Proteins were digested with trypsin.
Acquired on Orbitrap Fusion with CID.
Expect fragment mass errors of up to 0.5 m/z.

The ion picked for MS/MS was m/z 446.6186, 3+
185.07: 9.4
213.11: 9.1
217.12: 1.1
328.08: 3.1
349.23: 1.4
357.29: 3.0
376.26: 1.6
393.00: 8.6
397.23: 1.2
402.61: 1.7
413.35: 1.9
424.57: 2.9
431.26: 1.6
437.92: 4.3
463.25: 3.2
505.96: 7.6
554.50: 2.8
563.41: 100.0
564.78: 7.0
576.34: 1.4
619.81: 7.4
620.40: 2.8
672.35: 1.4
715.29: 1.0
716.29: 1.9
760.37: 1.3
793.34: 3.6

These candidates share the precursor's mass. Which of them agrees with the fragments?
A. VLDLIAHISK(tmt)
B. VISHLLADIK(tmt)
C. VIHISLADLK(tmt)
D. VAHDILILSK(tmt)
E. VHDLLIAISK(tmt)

Best fit: A
The matched b and y ions number 12 for A, 4 for B, 6 for C, 5 for D and 6 for E.

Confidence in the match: almost certain, 99%
Peak labels: y8^2 = 563.41; a2 = 185.07; b2 = 213.11; y5^2 = 393.00; y7^2 = 505.96; y9^2 = 619.81; y2 = 463.25; b3 = 328.08; y4^2 = 357.29; y1 = 376.26